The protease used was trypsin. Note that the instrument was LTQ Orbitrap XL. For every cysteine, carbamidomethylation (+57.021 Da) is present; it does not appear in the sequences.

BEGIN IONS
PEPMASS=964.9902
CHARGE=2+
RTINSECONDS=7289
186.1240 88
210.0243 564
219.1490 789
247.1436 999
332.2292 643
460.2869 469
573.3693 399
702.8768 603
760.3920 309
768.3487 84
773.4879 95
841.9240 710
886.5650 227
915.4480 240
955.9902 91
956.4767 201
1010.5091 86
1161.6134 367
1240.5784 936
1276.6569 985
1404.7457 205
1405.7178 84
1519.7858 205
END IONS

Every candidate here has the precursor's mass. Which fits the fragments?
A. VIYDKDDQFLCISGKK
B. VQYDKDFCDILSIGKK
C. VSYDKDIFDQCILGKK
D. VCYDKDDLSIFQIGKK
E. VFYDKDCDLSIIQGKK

E, sequence VFYDKDCDLSIIQGKK. Count the b and y ions that match: 2 for A, 2 for B, 2 for C, 3 for D and 15 for E.

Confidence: almost certain
Peak annotations:
mz,ion
186.1240,internal GK
219.1490,a2
247.1436,b2
332.2292,y3
460.2869,y4
573.3693,y5
702.8768,y12^2
760.3920,y13^2
768.3487,b6
773.4879,y7
841.9240,y14^2
886.5650,y8
915.4480,y15^2
955.9902,precursor-18^2
956.4767,precursor-17^2
1161.6134,y10
1276.6569,y11
1404.7457,y12
1519.7858,y13